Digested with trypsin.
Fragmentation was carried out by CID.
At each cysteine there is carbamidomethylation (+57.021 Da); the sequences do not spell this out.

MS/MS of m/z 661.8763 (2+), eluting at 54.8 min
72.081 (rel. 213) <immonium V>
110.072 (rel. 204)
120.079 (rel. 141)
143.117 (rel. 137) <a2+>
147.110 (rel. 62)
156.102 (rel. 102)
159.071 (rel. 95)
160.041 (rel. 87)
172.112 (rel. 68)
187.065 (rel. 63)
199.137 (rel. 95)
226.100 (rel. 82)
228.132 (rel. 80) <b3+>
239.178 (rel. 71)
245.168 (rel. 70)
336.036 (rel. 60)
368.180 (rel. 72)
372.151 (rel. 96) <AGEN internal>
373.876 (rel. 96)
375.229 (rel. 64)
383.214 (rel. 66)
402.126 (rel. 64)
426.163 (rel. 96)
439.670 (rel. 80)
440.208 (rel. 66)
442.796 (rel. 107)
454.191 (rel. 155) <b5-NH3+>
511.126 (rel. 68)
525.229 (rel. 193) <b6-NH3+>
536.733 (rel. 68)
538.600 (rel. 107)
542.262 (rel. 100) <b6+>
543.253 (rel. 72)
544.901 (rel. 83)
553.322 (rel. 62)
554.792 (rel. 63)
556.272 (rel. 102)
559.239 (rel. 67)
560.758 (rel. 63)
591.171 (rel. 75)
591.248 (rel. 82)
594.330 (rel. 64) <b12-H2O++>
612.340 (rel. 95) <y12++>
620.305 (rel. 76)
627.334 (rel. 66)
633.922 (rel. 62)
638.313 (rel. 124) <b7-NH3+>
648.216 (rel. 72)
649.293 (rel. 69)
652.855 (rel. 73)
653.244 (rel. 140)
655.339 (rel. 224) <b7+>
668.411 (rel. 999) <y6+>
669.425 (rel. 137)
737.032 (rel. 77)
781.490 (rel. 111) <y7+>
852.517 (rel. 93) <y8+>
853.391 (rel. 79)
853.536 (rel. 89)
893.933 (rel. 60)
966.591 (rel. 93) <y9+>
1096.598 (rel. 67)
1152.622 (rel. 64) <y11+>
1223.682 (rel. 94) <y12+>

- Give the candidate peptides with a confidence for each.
  VAGENAIPRPVTV - very high

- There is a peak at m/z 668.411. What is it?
  The m/z 668.411 peak is y6+, meaning the last 6 residues (PRPVTV), charge 1+.

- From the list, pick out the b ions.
  b3, b6 and b7.

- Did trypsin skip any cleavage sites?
  Missed cleavages: none.

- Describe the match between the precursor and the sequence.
  +2.0 ppm, based on a calculated m/z of 661.8750.